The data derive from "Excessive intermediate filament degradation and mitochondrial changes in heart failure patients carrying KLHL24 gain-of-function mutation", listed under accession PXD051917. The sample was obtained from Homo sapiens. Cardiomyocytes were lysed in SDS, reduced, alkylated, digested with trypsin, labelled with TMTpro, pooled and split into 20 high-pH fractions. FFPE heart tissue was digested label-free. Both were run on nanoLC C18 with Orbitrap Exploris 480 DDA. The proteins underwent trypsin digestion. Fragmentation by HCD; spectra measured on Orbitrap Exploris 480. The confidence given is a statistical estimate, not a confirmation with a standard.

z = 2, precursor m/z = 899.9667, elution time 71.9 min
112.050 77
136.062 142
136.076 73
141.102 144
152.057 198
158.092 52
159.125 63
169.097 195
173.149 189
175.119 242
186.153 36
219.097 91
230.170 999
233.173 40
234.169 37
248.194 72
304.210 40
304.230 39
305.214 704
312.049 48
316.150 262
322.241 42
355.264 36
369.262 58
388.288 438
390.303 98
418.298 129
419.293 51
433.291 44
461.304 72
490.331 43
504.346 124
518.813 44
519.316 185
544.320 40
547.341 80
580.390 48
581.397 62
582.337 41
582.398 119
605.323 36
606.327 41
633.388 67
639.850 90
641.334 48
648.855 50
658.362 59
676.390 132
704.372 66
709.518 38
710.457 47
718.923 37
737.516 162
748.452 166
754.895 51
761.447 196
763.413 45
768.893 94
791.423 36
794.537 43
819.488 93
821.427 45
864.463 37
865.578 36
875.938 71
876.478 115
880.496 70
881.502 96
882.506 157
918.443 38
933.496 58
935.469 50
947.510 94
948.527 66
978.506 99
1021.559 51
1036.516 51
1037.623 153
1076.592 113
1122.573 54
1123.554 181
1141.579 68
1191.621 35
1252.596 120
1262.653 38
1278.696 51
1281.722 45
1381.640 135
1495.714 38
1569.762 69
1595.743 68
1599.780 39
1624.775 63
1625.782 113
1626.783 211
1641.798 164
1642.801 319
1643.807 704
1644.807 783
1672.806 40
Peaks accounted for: y1 +R at 175.119; y4 +QQL at 544.320; y5 +N at 658.362; y6 +Y at 821.427; y7 +N at 935.469; y8 +T at 1036.516; y9 +S at 1123.554; y10 +E at 1252.596; y11 +E at 1381.640; b1 +(+304.21)-L at 418.298; b2 +E at 547.341; b3 +E at 676.390; b4 +S at 763.413; b5 +T at 864.463; b6 +N at 978.506; b7 +Y at 1141.579; y1-NH3 at 158.092; y5-NH3 at 641.334; y7-NH3 at 918.443; a1 at 390.303; immonium Y at 136.076; intact tag at 305.214
Leading candidate: (+304.21)-LEESTNYNQQLR
Probability correct: 99%
Not ruled out: -
PTMs: a TMTpro tag on the N-terminus
Chemical formula: C70[13C]7H124N20[15N]2O27
Theoretical neutral mass: 1797.9182 Da
Precursor mass error: +0.4 ppm
From protein: Girdin (CCDC88A, Q3V6T2)
Protein positions: 983-994
Precursor neutral mass: 1797.919 Da
Order taken from the database: Q9-L11